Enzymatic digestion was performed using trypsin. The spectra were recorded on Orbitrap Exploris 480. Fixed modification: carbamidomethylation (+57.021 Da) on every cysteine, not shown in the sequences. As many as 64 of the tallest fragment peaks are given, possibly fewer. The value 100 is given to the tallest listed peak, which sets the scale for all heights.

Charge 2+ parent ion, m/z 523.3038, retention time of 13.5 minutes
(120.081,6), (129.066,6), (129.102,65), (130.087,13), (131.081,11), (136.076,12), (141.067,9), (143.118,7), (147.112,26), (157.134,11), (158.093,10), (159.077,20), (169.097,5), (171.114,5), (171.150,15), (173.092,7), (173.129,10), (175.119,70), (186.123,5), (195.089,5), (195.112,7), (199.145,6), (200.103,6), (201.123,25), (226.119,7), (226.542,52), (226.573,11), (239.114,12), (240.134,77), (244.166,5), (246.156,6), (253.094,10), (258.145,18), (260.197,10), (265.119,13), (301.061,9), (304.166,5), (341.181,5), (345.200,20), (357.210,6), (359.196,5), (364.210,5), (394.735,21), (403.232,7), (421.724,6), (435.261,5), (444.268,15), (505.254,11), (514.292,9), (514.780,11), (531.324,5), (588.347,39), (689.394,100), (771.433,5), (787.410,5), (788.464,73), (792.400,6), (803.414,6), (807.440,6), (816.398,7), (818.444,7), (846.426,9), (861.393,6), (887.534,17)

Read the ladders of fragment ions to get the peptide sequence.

Precursor: m/z 523.3038; charge: 2+; neutral mass: 1044.593 Da.

y ions in order from the C-terminus, measured from water plus a proton (19.018):
y1 175.119: +156.101 = R
y2 304.166: +129.047 = E
y3 403.232: +99.066 = V
y4 531.324: +128.092 = K
y5 588.347: +57.023 = G
y6 689.394: +101.047 = T
y7 788.464: +99.070 = V
y8 887.534: +99.070 = V
From the last y ion to the whole peptide (MH+): 158.07 = tentatively A + S, or G + T, order unknown

Stepping through the b ions from the N-terminus, beginning from a proton (1.007):
b2 159.077: +158.070 = tentatively A + S, or G + T, order unknown
b3 258.145: +99.068 = V
b4 357.210: +99.065 = V

These steps get as far as {158.070}VVTGKVER, leaving the gaps open.

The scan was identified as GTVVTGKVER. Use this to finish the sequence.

The gap of 158.070 is GT, calculated 158.069.
Whole peptide: calculated 1044.593 Da, measured 1044.593.

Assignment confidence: 99%
Peak identities: 175.119 = y1, 304.166 = y2, 403.232 = y3, 531.324 = y4, 588.347 = y5, 689.394 = y6, 345.200 = y6^2, 788.464 = y7, 394.735 = y7^2, 887.534 = y8, 444.268 = y8^2, 159.077 = b2, 258.145 = b3, 357.210 = b4, 158.093 = y1-17, 771.433 = y7-17, 435.261 = y8-18^2, 141.067 = b2-18, 240.134 = b3-18, 131.081 = a2, 171.150 = internal-VV-28, 173.129 = internal-TV-28, 186.123 = internal-GK, 199.145 = internal-VV, 201.123 = internal-TV